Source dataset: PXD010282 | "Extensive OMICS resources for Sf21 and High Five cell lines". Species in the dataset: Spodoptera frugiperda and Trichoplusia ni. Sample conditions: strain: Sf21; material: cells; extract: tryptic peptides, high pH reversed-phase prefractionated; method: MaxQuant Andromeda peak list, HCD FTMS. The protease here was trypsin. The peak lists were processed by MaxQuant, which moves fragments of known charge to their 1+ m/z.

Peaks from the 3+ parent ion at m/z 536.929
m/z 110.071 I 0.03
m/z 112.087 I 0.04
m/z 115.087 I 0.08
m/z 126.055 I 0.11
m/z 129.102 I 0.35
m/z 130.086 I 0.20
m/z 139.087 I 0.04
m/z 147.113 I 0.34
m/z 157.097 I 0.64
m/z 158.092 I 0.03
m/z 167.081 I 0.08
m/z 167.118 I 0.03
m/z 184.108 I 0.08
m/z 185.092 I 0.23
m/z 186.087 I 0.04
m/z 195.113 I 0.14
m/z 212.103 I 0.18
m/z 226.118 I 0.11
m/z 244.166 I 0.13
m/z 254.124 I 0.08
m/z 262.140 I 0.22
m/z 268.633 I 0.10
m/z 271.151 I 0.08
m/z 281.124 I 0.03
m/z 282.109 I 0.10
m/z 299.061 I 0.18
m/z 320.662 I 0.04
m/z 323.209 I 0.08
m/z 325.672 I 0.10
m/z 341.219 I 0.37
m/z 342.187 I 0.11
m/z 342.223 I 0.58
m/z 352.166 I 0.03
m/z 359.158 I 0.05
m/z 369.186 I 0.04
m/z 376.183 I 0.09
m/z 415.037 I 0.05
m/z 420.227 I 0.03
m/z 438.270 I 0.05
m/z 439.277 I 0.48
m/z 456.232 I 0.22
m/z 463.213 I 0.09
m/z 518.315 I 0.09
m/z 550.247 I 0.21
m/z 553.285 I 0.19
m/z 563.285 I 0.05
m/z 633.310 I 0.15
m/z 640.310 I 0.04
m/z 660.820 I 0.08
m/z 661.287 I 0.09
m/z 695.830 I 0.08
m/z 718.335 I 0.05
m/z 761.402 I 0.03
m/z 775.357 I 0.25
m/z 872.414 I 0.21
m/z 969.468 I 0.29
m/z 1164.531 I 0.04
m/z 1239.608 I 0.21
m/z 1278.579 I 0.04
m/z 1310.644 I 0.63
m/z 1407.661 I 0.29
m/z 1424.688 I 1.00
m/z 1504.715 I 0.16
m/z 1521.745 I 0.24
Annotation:
147.113	y1+
262.140	y2+
376.183	y3+
463.213	y4+
550.247	y5+
775.357	y7+
872.414	y8+
969.468	y9+
563.285	y10++
1239.608	y11+
1310.644	y12+
1424.688	y13+
1521.745	y14+
185.092	b2+
640.310	b6+
320.662	b6++
369.186	b7++
129.102	y1-H2O+
130.086	y1-NH3+
359.158	y3-NH3+
1407.661	y13-NH3+
1504.715	y14-NH3+
167.081	b2-H2O+
281.124	b3-H2O+
282.109	b3-NH3+
157.097	a2+
158.092	internal NA-CO
167.118	internal PP-CO
184.108	internal PN-CO
186.087	internal NA
195.113	internal PP
212.103	internal PN
226.118	internal PQ
271.151	internal NR
342.187	internal ANR
420.227	internal PPPQ
456.232	internal NANR
553.285	internal PNANR
112.087	imm. R-NH3
Match: SPNANRPPPQSSNDK
Posterior probability: 0.99
Alternatives: none close
Modified residues: none
Calculated mass: 1607.7652 Da
Intensity explained: 70%
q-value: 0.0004
Stretches of unproven order: P9-Q10